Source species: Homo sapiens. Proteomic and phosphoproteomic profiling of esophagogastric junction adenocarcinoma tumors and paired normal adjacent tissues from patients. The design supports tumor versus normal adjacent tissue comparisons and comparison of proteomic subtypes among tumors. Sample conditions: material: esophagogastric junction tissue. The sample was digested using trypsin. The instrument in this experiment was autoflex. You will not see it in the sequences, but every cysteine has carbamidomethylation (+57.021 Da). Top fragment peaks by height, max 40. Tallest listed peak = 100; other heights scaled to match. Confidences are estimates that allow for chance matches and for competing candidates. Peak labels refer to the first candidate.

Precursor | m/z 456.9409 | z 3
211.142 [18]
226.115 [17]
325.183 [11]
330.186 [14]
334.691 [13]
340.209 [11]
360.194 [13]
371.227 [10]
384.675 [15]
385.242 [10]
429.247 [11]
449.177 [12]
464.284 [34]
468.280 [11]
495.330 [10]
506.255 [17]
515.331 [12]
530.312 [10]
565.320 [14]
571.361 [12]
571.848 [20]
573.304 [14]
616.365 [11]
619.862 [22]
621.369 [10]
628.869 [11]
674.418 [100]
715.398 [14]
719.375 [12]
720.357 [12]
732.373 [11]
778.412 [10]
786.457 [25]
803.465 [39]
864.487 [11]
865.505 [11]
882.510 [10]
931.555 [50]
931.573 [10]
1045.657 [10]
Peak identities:
464.28  y4+
674.42  y6+
803.47  y7+
931.56  y8+
571.36  y10++
325.18  b3+
619.86  y11-NH3++
371.23  int. LKE
468.28  int. PLKE
Best hit: LNPLKEPLGFIK
How sure: secure, 99%
Elemental formula: C66H109N15O16; Theoretical neutral mass: 1367.8177 Da; Mass error: -12.3 ppm; Share of listed intensity explained: 42%; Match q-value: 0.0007; Source protein: Synaptophysin-like protein 1 (SYPL1, Q16563); Position in protein: 26-37; Taxon: Homo sapiens; Neutral mass: 1367.801 Da